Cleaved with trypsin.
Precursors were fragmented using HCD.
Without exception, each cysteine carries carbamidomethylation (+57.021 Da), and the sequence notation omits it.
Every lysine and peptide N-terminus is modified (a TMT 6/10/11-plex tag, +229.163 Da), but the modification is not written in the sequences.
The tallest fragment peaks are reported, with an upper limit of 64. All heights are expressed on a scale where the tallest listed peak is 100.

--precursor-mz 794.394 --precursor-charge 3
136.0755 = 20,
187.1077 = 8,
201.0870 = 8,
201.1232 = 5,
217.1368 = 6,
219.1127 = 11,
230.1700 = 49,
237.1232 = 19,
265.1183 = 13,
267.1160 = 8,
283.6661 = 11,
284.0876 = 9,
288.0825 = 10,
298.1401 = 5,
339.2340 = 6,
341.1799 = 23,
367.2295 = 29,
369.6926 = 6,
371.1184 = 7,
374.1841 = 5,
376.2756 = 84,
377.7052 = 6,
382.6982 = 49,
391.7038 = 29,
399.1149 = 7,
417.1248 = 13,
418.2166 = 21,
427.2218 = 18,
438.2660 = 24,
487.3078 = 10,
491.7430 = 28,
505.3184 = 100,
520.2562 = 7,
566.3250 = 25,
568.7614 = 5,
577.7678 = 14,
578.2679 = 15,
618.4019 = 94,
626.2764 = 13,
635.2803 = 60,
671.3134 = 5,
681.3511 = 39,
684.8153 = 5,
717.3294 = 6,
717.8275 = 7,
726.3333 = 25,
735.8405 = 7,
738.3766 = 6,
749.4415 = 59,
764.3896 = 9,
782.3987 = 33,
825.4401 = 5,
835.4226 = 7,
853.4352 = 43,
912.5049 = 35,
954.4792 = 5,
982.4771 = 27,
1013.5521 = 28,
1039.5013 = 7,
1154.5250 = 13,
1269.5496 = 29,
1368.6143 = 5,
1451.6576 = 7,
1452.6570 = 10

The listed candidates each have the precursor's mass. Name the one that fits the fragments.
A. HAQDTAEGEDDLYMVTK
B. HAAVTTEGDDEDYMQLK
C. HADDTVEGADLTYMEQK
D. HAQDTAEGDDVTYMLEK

The answer is HAQDTAEGDDVTYMLEK, option D. In terms of matched b and y ions, the counts are 15 for A, 4 for B, 3 for C and 26 for D.

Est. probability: 99%
Peak labels: y1 at 376.2756, y2 at 505.3184, y3 at 618.4019, y4 at 749.4415, y5 at 912.5049, y6 at 1013.5521, b1 at 367.2295, b2 at 438.2660, b3 at 566.3250, b3(2+) at 283.6661, b4 at 681.3511, b4(2+) at 341.1799, b5 at 782.3987, b5(2+) at 391.7038, b6 at 853.4352, b6(2+) at 427.2218, b7 at 982.4771, b7(2+) at 491.7430, b8 at 1039.5013, b8(2+) at 520.2562, b9 at 1154.5250, b9(2+) at 577.7678, b10 at 1269.5496, b10(2+) at 635.2803, b11 at 1368.6143, b11(2+) at 684.8153, y2-H2O at 487.3078, b5-H2O at 764.3896, b5-H2O(2+) at 382.6982, b6-H2O at 835.4226, b6-H2O(2+) at 418.2166, b9-H2O(2+) at 568.7614, b10-H2O(2+) at 626.2764, b12-H2O at 1451.6576, b12-H2O(2+) at 726.3333, a1 at 339.2340, a6 at 825.4401, a7 at 954.4792, int. AE at 201.0870, int. VT at 201.1232, int. TY-CO at 237.1232, int. TY at 265.1183, int. GDD at 288.0825, int. EGDD at 417.1248, immonium Y at 136.0755, intact tag at 230.1700, b9(2+) M+1 at 578.2679, b12-H2O M+1 at 1452.6570